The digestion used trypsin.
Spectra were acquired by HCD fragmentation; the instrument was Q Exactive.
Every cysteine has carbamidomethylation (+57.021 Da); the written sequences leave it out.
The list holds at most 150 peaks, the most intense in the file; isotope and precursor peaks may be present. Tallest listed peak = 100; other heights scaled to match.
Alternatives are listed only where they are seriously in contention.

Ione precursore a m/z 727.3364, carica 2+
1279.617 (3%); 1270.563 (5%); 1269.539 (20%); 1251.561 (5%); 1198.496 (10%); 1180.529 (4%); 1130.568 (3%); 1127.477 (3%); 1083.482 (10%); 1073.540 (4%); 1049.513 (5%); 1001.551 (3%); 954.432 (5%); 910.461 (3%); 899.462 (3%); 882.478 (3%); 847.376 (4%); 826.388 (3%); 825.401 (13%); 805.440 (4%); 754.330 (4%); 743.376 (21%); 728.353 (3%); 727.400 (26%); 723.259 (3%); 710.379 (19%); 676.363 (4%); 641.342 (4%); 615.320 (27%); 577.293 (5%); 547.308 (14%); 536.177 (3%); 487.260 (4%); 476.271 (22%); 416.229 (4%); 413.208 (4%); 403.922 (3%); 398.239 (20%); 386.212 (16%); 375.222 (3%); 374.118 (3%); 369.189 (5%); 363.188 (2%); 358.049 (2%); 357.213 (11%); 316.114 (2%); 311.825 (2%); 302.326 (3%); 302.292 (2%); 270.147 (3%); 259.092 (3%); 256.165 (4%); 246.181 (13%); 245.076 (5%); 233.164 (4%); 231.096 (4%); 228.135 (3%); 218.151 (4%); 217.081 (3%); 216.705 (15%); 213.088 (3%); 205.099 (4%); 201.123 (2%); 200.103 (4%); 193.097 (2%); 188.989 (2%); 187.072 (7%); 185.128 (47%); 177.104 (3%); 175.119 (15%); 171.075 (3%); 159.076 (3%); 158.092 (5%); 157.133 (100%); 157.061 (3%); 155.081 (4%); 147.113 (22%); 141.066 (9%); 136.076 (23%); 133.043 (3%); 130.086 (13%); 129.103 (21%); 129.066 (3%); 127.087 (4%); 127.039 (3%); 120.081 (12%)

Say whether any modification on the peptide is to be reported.
Modifications to report: none.

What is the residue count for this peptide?
Residues: 13.

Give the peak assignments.
157.133 → a2
185.128 → b2
136.076 → Y immonium
147.113 → y1
476.271 → y4
129.103 → y1-H2O
1269.539 → y11
710.379 → y6
547.308 → y5
825.401 → y7
246.181 → y2
130.086 → y1-NH3
357.213 → y3-H2O
1083.482 → y9
1198.496 → y10
187.072 → int AD
245.076 → int DE
954.432 → y8
413.208 → y7^2
231.096 → int TE
256.165 → b3
213.088 → int TE-H2O
159.076 → int AD-CO
374.118 → int DEE
259.092 → int EE
375.222 → y3
217.081 → int DE-CO
316.114 → int ADE

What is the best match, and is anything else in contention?
AIADEEDYATEVK (99%)

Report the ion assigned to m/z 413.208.
Peak at m/z 413.208, assigned y7^2: the last 7 residues (DYATEVK), charge 2+.

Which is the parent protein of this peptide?
Protein disulfide-isomerase A4 (Pdia4, P08003), residues 444 to 456.